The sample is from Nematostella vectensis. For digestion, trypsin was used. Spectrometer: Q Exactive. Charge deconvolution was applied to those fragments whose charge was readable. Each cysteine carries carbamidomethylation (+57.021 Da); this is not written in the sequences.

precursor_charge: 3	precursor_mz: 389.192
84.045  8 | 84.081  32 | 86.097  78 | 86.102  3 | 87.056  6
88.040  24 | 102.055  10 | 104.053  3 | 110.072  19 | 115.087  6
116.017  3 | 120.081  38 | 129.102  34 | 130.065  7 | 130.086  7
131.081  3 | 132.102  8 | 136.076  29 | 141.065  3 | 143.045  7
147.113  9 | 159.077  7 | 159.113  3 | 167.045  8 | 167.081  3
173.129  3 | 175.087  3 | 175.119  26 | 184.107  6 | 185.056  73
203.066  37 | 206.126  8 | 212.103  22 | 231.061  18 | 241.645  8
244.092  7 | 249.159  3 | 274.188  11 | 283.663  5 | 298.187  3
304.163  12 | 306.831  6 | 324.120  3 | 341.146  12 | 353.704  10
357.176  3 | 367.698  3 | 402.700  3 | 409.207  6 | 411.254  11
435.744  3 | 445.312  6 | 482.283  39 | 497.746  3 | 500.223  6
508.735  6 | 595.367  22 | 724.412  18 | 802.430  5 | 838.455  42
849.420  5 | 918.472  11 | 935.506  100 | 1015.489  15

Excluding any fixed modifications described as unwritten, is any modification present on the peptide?
The answer is no.

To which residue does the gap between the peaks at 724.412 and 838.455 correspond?
It works out to 114.043, which fits asparagine (N) (residue mass 114.043).

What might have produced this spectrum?
DDPNELAHVR [confident, 99%]

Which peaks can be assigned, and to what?
Imm-E-H2O = 84.045, Imm-L/I = 86.097, Imm-N = 87.056, a1 = 88.040, Imm-E = 102.055, Imm-H = 110.072, y1 = 175.119, internal PN-CO = 184.107, a2 = 203.066, y3++ = 206.126, internal PN = 212.103, b2 = 231.061, y4++ = 241.645, internal NE = 244.092, y2 = 274.188, y5++ = 298.187, internal PNE = 341.146, y6-H2O++ = 353.704, internal NEL = 357.176, y4 = 482.283, y5 = 595.367, y6 = 724.412, y7 = 838.455, y8-NH3 = 918.472, y8 = 935.506